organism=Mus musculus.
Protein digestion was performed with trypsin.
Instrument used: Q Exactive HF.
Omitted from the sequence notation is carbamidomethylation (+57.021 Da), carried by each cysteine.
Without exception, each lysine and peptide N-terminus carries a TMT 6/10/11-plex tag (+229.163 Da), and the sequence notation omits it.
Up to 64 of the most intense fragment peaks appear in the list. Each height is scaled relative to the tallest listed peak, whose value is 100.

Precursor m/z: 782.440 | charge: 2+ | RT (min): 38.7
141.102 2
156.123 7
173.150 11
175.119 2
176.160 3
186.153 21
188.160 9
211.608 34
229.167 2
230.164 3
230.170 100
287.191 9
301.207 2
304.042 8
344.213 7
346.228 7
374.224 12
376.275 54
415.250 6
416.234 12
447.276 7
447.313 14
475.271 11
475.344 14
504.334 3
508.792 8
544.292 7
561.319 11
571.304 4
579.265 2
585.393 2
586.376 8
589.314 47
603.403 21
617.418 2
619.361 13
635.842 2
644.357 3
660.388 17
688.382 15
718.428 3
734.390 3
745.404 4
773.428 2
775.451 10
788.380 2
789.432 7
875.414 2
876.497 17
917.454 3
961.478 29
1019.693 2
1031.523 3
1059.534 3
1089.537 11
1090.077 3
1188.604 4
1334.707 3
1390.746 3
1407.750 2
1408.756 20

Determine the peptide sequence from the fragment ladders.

The 2+ precursor at m/z 782.440 corresponds to a neutral mass of 1562.865 Da.

y ions: C-terminus first, starting mass water plus a proton (19.018):
y1 376.275: +357.257 = K(+229.16)
y2 475.344: +99.069 = V
y3 603.403: +128.059 = Q
y4 718.428: +115.025 = D
y5 775.451: +57.023 = G
y6 876.497: +101.046 = T
Last y ion to whole peptide (MH+): 687.38 = a gap that this step does not resolve

Stepping through the b ions from the N-terminus, beginning from a proton (1.007):
b1 287.191: +286.184 = G with the terminal +229.16
b2 374.224: +87.033 = S
b3 475.271: +101.047 = T
b4 589.314: +114.043 = N
b5 688.382: +99.068 = V
b6 789.432: +101.050 = T
b8 961.478: +172.046 = a gap consistent with D + G
b9 1089.537: +128.059 = Q
b10 1188.604: +99.067 = V
Step from the last b ion to MH+ less water: 357.26 = K(+229.16)

GSTNVTGDQVK, calculated mass 1562.867 Da, is the peptide that was matched.

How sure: confident
Annotated peaks: tag ion = 230.170, b1 = 287.191, a2 = 346.228, b2 = 374.224, y1 = 376.275, a3 = 447.276, b3 = 475.271, y2 = 475.344, a4 = 561.319, b4-H2O = 571.304, y3-H2O = 585.393, y3-NH3 = 586.376, b4 = 589.314, y3 = 603.403, a5 = 660.388, b5 = 688.382, y4 = 718.428, prec-H2O++ = 773.428, y5 = 775.451, b6 = 789.432, y6 = 876.497, b8 = 961.478, b9 = 1089.537, b10 = 1188.604